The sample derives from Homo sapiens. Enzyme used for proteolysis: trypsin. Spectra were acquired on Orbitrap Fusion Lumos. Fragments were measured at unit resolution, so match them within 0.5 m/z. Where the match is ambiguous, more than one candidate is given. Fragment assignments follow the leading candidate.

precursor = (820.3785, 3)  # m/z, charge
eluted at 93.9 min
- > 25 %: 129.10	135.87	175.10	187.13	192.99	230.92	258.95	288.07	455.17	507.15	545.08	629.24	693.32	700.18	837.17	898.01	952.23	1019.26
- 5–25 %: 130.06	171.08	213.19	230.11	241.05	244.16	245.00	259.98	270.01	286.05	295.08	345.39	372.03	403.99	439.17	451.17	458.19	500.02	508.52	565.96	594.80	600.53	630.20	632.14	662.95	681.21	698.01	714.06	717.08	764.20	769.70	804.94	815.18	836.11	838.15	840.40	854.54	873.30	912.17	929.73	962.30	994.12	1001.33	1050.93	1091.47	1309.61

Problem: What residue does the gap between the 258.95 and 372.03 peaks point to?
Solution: Taking the difference yields 113.08, in agreement with leucine or isoleucine (L/I), residue mass 113.08.

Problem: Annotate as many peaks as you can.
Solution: 175.10 (y1) | 288.07 (y2) | 693.32 (y5) | 764.20 (y6) | 451.17 (y7(2+)) | 837.17 (y14(2+)) | 929.73 (y16(2+)) | 994.12 (y17(2+)) | 258.95 (b2) | 372.03 (b3) | 241.05 (b2-H2O) | 455.17 (b4-H2O) | 230.92 (a2)

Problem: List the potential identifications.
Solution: EEITKDAEGLDEIDHAEM(ox)ELR (99%)

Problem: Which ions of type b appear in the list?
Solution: b2 and b3.

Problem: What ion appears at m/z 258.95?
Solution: The m/z 258.95 peak is b2, meaning the first 2 residues (EE), charge 1+.

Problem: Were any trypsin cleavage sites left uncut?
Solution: The peptide has 1, after K5.

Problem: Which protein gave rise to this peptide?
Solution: Plasma membrane calcium-transporting ATPase 4 (ATP2B4, P23634), residues 1067 to 1087.